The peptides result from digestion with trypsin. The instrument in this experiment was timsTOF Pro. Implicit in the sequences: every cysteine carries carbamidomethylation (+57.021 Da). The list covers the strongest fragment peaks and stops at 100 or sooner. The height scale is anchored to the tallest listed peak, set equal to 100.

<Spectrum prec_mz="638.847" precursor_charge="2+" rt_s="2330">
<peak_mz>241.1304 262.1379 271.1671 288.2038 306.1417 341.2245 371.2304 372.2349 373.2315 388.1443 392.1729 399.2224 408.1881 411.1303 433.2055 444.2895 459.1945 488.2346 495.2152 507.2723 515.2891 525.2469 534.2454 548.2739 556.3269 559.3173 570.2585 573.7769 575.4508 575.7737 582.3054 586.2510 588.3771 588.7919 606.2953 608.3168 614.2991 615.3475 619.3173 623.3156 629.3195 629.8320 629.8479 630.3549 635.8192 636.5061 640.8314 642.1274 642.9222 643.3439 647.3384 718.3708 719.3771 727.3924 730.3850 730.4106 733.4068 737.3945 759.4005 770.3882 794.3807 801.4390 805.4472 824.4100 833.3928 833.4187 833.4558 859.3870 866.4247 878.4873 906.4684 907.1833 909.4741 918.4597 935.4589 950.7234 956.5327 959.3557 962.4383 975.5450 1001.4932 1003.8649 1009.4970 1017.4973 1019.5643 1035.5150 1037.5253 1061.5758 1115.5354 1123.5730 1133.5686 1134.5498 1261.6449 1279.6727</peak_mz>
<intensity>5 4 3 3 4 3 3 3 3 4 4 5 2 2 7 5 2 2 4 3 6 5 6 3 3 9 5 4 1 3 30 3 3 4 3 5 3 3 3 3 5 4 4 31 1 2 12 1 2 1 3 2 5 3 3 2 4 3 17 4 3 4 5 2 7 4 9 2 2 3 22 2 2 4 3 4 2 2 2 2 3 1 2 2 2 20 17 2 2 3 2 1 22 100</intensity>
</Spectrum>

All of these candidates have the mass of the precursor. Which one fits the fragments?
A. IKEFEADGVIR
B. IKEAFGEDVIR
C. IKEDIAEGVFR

A, i.e. IKEFEADGVIR. b and y ions matched: 12 for A, 5 for B and 4 for C.

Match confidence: secure, 99%
Interpreted peaks:
| m/z | ion |
|---|---|
| 288.2038 | y2 |
| 444.2895 | y4 |
| 559.3173 | y5 |
| 630.3549 | y6 |
| 759.4005 | y7 |
| 906.4684 | y8 |
| 1035.5150 | y9 |
| 582.3054 | y10^2 |
| 371.2304 | b3 |
| 647.3384 | b5 |
| 718.3708 | b6 |
| 833.3928 | b7 |
| 1017.4973 | y9-H2O |
| 629.3195 | b5-H2O |
| 629.8479 | precursor-H2O^2 |